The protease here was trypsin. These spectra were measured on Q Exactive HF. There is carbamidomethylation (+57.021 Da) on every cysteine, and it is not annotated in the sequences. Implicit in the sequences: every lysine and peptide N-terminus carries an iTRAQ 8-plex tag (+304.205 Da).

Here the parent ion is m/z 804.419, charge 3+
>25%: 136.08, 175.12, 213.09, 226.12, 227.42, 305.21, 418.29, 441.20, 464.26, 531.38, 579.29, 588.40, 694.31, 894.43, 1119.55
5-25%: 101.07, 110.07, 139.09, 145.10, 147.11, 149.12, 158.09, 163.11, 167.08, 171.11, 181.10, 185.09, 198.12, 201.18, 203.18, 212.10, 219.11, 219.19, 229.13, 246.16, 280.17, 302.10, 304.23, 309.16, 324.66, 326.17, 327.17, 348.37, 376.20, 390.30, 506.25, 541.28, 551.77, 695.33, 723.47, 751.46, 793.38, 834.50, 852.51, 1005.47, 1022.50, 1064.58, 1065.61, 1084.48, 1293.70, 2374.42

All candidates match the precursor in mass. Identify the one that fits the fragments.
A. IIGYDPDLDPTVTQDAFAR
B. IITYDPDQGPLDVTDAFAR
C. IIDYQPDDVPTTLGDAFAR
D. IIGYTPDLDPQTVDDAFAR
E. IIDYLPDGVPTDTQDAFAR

Answer: D

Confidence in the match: confident, 99%
Identified fragments:
ion	m/z
imm Q	101.07
imm Y	136.08
y1-NH3	158.09
int IG	171.11
y1	175.12
int PD-CO	185.09
int PQ-CO	198.12
int PD	213.09
int AF	219.11
int PQ	226.12
y2-NH3	229.13
y2	246.16
int DDA	302.10
intact tag	305.21
y3-NH3	376.20
a1	390.30
b1	418.29
int PDLD	441.20
y4	464.26
b2	531.38
y10-NH3(2+)	551.77
y5	579.29
b3	588.40
y6	694.31
a4	723.47
b4	751.46
y7	793.38
b5-H2O	834.50
b5	852.51
y8	894.43
y9-NH3	1005.47
y9	1022.50
b7	1064.58
y10	1119.55